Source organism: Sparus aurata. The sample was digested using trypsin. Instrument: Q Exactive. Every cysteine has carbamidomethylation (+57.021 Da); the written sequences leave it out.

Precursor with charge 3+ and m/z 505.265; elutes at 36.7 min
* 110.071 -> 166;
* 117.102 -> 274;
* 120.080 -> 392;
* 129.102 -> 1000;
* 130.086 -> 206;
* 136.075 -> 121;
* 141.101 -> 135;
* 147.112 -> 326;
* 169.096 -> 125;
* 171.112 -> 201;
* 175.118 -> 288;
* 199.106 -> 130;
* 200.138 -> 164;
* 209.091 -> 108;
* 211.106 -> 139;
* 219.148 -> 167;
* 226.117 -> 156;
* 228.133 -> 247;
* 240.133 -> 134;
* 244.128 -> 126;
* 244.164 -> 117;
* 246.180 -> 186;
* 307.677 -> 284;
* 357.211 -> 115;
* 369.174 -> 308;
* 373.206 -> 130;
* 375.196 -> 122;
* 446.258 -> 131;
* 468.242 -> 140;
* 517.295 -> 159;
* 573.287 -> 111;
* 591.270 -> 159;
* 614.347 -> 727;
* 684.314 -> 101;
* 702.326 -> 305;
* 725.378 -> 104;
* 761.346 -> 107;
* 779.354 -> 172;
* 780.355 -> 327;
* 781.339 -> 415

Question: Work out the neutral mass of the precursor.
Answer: With 1.00728 as the proton mass, (m/z − 1.00728) × 3 = 1512.773 Da.

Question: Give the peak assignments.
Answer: 147.112 y1 +K; 246.180 y2 +V; 446.258 y4 +AE; 517.295 y5 +A; 614.347 y6 +P; 307.677 y6++; 244.128 b2 +DK; 357.211 b3 +L; 573.287 b5 +TD; 702.326 b6 +E; 129.102 y1-H2O; 130.086 y1-NH3; 226.117 b2-H2O; 684.314 b6-H2O; 240.133 internal-PAA; 369.174 internal-PAAE; 468.242 internal-PAAEV

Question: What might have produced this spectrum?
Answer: DKLTDEPTPAAEVK [secure]

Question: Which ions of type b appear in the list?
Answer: b2, b3, b5 and b6.